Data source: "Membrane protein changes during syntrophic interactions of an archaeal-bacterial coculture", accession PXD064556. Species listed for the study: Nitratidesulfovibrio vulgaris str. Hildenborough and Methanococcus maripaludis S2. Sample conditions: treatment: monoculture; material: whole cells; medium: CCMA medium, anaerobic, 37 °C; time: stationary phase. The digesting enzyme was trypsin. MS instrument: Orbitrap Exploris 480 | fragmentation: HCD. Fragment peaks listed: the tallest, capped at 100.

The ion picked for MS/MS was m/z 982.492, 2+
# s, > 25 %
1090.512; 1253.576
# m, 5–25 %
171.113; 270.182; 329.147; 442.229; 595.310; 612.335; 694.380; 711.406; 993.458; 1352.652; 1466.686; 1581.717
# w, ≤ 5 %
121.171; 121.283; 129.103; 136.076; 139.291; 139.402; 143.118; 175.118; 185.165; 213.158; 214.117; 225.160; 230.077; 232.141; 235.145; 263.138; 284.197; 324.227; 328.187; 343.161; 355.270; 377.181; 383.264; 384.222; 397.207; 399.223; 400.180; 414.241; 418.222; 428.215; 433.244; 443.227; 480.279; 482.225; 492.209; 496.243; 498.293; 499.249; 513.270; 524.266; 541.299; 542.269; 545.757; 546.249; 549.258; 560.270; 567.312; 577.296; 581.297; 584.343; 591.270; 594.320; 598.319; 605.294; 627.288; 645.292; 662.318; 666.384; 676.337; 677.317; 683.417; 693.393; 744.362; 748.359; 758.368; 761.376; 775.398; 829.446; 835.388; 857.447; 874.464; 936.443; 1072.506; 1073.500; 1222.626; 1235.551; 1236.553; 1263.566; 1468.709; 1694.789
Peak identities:
mz,ion
175.118,y1 +R
232.141,y2 +G
418.222,y3 +W
549.258,y4 +M
677.317,y5 +Q
748.359,y6 +A
835.388,y7 +S
936.443,y8 +T
993.458,y9 +G
1090.512,y10 +P
545.757,y10^2+
1253.576,y11 +Y
627.288,y11^2+
1352.652,y12 +V
1466.686,y13 +N
1581.717,y14 +D
1694.789,y15 +I
171.113,b2 +VA
270.182,b3 +V
383.264,b4 +I
498.293,b5 +D
612.335,b6 +N
711.406,b7 +V
874.464,b8 +Y
1072.506,y10-H2O
1235.551,y11-H2O
1236.553,y11-NH3
480.279,b5-H2O
594.320,b6-H2O
595.310,b6-NH3
693.393,b7-H2O
694.380,b7-NH3
857.447,b8-NH3
143.118,a2
355.270,a4
584.343,a6
185.165,VI-CO internal
213.158,VI internal
214.117,NV internal
230.077,DN internal
235.145,VY-CO internal
263.138,VY internal
284.197,AVI internal
328.187,VID internal
329.147,DNV internal
343.161,IDN internal
377.181,NVY internal
399.223,AVID internal
442.229,VIDN internal
492.209,DNVY internal
136.076,imm(Y)
Sequences that fit: {"VAVIDNVYPGTSAQMWGR": "99%"}
PTMs: none | Calculated monoisotopic mass: 1962.9622 Da | Explained intensity: 79% | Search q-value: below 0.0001 | Observed mass: 1962.969 Da | Order taken from the database: V1-A2